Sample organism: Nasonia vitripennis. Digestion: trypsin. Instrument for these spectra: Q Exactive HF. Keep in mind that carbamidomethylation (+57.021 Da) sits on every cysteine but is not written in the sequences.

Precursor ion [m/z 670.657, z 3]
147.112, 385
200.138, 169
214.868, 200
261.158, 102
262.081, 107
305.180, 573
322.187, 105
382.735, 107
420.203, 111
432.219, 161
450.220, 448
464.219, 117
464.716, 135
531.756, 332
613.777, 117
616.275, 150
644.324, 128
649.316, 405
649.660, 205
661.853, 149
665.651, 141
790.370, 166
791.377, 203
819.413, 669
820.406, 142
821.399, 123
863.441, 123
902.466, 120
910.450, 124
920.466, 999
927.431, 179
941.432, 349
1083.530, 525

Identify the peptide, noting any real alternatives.
KGDQLTM(+15.99)HYTGTLQDGTK (98%)

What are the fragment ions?
147.112 [y1], 305.180 [y3], 420.203 [y4], 819.413 [y8], 920.466 [y9], 1083.530 [y10], 791.377 [y14++], 941.432 [y17++], 790.370 [b7], 927.431 [b8], 464.219 [b8++], 644.324 [y6-NH3], 616.275 [b11-NH3++], 464.716 [b8++ M+1]

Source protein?
peptidylprolyl isomerase (A0A7M7HAF1), residues 42 to 59 (shared; other genes: 1).

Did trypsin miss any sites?
Cleavage was missed after K1, for a total of 1.

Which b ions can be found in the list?
b7 and b8.